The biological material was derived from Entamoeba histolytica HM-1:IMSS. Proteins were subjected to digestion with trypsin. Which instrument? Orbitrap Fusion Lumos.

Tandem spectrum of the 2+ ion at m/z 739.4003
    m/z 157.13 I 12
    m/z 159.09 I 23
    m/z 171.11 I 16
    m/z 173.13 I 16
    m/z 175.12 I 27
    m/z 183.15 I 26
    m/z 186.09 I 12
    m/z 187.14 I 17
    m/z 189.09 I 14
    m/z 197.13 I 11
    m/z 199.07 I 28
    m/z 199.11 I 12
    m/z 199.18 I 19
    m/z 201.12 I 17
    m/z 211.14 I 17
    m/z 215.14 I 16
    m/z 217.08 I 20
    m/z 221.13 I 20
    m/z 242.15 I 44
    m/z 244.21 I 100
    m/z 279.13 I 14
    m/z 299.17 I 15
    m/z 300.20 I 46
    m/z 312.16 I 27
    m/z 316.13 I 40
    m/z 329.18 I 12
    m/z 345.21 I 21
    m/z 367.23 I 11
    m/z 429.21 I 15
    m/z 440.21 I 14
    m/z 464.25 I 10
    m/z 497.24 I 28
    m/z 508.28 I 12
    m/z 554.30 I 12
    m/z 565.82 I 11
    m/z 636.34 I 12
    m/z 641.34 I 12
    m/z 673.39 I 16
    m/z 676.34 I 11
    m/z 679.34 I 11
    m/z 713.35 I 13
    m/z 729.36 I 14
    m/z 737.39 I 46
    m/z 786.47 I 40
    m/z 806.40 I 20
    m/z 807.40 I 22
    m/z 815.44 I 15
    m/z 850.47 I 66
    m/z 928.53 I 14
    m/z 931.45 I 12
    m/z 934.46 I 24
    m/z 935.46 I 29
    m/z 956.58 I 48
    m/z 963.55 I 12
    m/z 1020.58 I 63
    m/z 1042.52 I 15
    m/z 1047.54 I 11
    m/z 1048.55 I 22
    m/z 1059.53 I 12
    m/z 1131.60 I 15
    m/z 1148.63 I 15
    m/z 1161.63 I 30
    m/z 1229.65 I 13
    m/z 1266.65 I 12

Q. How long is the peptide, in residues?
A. 13 residues.

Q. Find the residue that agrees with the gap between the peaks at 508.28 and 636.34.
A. The spacing of 128.06 matches glutamine (Q), whose residue mass is 128.06.

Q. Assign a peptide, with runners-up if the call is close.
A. ESLQGILTQM[Oxidation]TLK
Reliability: almost certain, 99%

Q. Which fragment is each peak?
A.
m/z 189.09: a2
m/z 199.07: b2-H2O
m/z 217.08: b2
m/z 299.17: LQG internal
m/z 312.16: b3-H2O
m/z 329.18: SLQ internal
m/z 440.21: b4-H2O
m/z 497.24: b5-H2O
m/z 508.28: y4
m/z 565.82: y10-H2O^2+
m/z 636.34: y5
m/z 673.39: y6-CH4SO
m/z 737.39: y6
m/z 786.47: y7-CH4SO
m/z 850.47: y7
m/z 956.58: y9-CH4SO
m/z 963.55: y8
m/z 1020.58: y9
m/z 1131.60: y10-NH3
m/z 1148.63: y10

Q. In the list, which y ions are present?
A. y4, y5, y6, y7, y8, y9 and y10.